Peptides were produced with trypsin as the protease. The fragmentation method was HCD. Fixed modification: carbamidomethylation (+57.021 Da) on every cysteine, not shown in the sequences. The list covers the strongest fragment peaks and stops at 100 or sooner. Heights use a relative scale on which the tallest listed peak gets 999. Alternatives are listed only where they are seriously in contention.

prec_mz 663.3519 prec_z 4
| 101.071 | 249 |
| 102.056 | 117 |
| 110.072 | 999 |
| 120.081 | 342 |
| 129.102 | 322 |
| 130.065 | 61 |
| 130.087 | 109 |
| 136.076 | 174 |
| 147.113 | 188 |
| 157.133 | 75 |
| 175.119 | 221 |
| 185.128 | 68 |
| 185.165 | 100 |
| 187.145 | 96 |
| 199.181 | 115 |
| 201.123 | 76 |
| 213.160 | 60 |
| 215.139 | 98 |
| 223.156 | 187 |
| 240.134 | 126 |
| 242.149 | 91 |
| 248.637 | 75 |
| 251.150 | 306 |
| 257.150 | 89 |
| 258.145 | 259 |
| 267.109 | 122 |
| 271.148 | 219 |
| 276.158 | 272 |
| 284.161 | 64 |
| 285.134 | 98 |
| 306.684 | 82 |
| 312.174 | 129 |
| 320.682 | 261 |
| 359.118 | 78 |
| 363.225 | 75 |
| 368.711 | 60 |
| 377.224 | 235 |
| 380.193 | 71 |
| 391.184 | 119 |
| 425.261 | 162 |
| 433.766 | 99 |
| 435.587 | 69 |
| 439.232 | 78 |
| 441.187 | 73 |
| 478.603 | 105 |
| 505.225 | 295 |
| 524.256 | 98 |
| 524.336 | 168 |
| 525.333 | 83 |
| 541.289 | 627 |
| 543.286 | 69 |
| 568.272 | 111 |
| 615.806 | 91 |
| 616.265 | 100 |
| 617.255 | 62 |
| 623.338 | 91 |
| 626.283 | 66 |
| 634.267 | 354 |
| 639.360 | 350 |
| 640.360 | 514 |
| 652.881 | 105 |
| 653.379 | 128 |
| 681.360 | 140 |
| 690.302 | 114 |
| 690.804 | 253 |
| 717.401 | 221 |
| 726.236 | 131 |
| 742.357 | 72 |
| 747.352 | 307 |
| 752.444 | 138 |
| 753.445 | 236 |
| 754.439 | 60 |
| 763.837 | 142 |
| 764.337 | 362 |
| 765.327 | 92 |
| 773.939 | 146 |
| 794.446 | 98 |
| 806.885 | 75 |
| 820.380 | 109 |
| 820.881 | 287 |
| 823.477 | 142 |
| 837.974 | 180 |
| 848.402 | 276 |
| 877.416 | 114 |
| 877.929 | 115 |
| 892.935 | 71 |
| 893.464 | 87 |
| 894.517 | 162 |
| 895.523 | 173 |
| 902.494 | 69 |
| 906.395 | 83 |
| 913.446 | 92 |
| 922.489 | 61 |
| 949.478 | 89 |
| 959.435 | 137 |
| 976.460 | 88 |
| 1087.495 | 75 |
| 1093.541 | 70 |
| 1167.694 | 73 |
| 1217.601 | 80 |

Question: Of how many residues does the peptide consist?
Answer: 22 amino acid residues.

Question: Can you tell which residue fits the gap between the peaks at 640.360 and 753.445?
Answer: The gap amounts to 113.085; the matching residue is leucine or isoleucine (L/I) at residue mass 113.084.

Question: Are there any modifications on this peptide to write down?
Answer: No, none to report.

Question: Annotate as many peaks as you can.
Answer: imm H 110.072; b4+ 541.289; b5+ 640.360; y5+ 634.267; imm F 120.081; y1-H2O+ 129.102; y6+ 747.352; int(IH) 251.150; y4+ 505.225; y7+ 848.402; y2+ 276.158; b5++ 320.682; y2-H2O+ 258.145; imm Q 101.071; b6+ 753.445; b6++ 377.224; b12++ 717.401; b4++ 271.148; y1+ 147.113; int(IH-CO) 223.156; b14++ 837.974; b7-NH3++ 425.261; b13++ 773.939; y8-NH3+ 959.435; b5-NH3++ 312.174; b11++ isotope 653.379; b2-NH3+ 240.134; int(HE) 267.109; y3+ 391.184; imm E 102.056; y1-NH3+ 130.087; b11++ 652.881; b12+++ 478.603; int(VL-CO) 185.165; y5-H2O+ 616.265; b7++ 433.766; int(TI) 215.139; int(FH) 285.134; b4-NH3+ 524.256; int(TI-CO) 187.145; b5-NH3+ 623.338; int(LQ) 242.149; y16++ 949.478; y8+ 976.460; y10+ 1217.601; int(END) 359.118; int(STIH) 439.232; int(LS) 201.123; y9-NH3+ 1087.495; b10+ 1167.694; y12++ 742.357; y15++ 892.935; int(IHE) 380.193; b11+++ 435.587; b6-NH3++ 368.711; int(VL) 213.160

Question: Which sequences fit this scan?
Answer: KQFHVLLSTIHELQQTLENDEK - firm, 99%

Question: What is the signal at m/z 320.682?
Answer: For m/z 320.682, the assignment is b5++: the first 5 residues (KQFHV), charge 2+.

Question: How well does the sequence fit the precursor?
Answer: Error +0.9 ppm vs. calculated m/z 663.3513.

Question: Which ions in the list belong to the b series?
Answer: b4, b5, b6, b7, b10, b11, b12, b13 and b14.

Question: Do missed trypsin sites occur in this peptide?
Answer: No cut occurred after K1, so the count is 1.